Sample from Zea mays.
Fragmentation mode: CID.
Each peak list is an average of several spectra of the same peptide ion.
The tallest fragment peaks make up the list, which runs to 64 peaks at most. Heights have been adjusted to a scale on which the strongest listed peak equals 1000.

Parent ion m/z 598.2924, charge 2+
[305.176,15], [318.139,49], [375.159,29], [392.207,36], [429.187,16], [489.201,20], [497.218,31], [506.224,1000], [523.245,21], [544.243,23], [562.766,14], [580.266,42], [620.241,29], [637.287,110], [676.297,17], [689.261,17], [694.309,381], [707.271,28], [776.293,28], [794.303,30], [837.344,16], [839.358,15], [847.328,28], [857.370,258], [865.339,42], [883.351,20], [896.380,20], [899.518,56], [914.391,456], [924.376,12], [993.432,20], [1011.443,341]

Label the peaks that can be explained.
305.176 = y3 | 392.207 = y4 | 523.245 = y5 | 580.266 = y6 | 637.287 = y7 | 694.309 = y8 | 857.370 = y9 | 429.187 = y9++ | 914.391 = y10 | 1011.443 = y11 | 506.224 = y11++ | 562.766 = y12++ | 676.297 = y8-H2O | 839.358 = y9-H2O | 896.380 = y10-H2O | 993.432 = y11-H2O | 497.218 = y11-H2O++ | 318.139 = int. PGY | 375.159 = int. PGYG | 489.201 = int. PGYGGG

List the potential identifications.
AIPGYGGGMSSAK
Reliability: very strong